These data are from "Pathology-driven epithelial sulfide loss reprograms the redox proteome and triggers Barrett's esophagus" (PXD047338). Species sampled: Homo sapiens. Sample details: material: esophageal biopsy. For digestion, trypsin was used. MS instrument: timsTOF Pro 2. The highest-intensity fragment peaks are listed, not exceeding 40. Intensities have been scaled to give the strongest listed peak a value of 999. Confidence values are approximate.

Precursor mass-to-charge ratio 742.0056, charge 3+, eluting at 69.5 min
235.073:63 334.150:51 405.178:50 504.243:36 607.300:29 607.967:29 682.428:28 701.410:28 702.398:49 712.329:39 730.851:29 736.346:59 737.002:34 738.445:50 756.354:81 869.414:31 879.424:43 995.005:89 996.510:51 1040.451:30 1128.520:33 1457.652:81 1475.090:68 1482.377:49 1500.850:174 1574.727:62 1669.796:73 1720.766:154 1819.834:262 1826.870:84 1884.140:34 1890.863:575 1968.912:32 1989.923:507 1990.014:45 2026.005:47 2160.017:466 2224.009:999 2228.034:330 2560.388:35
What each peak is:
235.073,b(2)
405.178,b(4)
504.243,b(5)
756.354,y(6)
1720.766,y(15)
1819.834,y(16)
1826.870,y(17)-CH4SO
1890.863,y(17)
1989.923,y(18)
2224.009,p
Rank 1: SM[+15.9949]VAVM[+15.9949]DSDTTGKLGFEEFK
Estimated probability: 0.90
Alternatives: none
Modified residues: oxidation on M2 and oxidation on M6
Molecular formula: C95H150N22O35S2
Calculated monoisotopic mass: 2223.0075 Da
Mass error: -5.6 ppm
Bonds covered: 5 of 19
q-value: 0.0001
Source protein: Calpain small subunit 1 (CAPNS1, P04632)
Residues: 146-165
Species: Homo sapiens
Observed mass: 2222.995 Da